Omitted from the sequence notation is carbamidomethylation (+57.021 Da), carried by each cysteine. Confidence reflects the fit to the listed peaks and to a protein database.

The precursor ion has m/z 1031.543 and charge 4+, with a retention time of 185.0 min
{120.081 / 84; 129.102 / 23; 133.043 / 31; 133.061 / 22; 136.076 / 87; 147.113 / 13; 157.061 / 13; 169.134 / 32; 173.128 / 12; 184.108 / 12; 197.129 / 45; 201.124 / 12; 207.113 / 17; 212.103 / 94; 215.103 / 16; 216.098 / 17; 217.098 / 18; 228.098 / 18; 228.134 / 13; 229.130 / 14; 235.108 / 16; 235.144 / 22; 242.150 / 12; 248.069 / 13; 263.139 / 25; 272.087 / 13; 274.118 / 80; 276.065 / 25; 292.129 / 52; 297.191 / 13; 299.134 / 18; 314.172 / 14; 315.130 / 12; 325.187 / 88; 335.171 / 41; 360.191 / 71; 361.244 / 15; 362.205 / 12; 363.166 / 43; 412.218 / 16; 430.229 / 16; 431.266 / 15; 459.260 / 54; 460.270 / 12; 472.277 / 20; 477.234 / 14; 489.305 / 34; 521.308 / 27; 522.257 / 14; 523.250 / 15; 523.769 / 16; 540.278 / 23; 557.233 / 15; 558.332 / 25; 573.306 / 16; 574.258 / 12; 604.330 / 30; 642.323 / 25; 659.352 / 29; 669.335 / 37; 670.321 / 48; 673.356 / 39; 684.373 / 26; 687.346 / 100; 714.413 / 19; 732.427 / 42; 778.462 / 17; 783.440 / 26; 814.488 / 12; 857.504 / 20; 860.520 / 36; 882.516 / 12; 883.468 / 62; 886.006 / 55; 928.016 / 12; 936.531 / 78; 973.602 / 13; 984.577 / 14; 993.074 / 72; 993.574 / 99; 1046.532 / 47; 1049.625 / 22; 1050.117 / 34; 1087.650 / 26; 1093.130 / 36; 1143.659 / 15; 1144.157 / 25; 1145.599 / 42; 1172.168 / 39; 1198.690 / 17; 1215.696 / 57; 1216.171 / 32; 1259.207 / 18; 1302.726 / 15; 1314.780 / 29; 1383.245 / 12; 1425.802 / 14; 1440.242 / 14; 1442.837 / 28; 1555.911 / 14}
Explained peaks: 147.113 [y1] | 361.244 [y3] | 489.305 [y4] | 604.330 [y5] | 732.427 [y6] | 860.520 [y7] | 973.602 [y8] | 1087.650 [y9] | 1215.696 [y10] | 1314.780 [y11] | 1442.837 [y12] | 1555.911 [y13] | 778.462 [y13²⁺] | 857.504 [y15²⁺] | 886.006 [y16²⁺] | 936.531 [y17²⁺] | 993.074 [y18²⁺] | 1049.625 [y19²⁺] | 1093.130 [y20²⁺] | 1143.659 [y21²⁺] | 1172.168 [y22²⁺] | 1259.207 [y24²⁺] | 1302.726 [y25²⁺] | 1440.242 [y27²⁺] | 235.108 [b2] | 292.129 [b3] | 363.166 [b4] | 574.258 [b6] | 687.346 [b7] | 883.468 [b9] | 1046.532 [b10] | 1145.599 [b11] | 129.102 [y1-H2O] | 472.277 [y4-NH3] | 714.413 [y6-H2O] | 1198.690 [y10-NH3] | 1425.802 [y12-NH3] | 928.016 [y17-NH3²⁺] | 217.098 [b2-H2O] | 274.118 [b3-H2O] | 557.233 [b6-NH3] | 669.335 [b7-H2O] | 670.321 [b7-NH3] | 207.113 [a2] | 335.171 [a4] | 659.352 [a7] | 169.134 [int. PV-CO] | 173.128 [int. SI-CO] | 184.108 [int. PN-CO] | 197.129 [int. PV] | 201.124 [int. SI] | 212.103 [int. PN] | 215.103 [int. VD] | 216.098 [int. SGA] | 228.134 [int. NL] | 235.144 [int. VY-CO] | 242.150 [int. IQ] | 248.069 [int. CS] | 263.139 [int. VY] | 276.065 [int. DC] | 314.172 [int. VVD] | 325.187 [int. PNL] | 360.191 [int. PVY] | 362.205 [int. VYV] | 459.260 [int. PVYV] | 477.234 [int. YVVD] | 521.308 [int. PNLPV] | 558.332 [int. PVYVV] | 673.356 [int. PVYVVD] | 684.373 [int. PNLPVY] | 120.081 [Imm-F] | 133.043 [Imm-C(cam)] | 136.076 [Imm-Y] | 993.574 [y18²⁺ 13C] | 1144.157 [y21²⁺ 13C]
ID: FSGAPNLPVYVVDCSSSGTSILTGSAIQVQNIKKDQTLK
Certainty: 99%
PTMs: only the fixed ones
Calculated monoisotopic mass: 4122.1307 Da
Intensity explained: 86%
Protein match: Structural maintenance of chromosomes flexible hinge domain-containing protein 1 (SMCHD1, A6NHR9)
Species: Homo sapiens
Stretches of unproven order: F1-S2, P5-N6, P8-V9, D13-C14, S25-A26, T37-L38

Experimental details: This one is from Homo sapiens. Sample conditions: material: peripheral blood mononuclear cells; treatment: inflammatory stimulation plus dexamethasone; extract: nuclear proteins; method: Q Exactive LC-MS/MS. Protease for the digest: trypsin. Fragment ions were generated by HCD.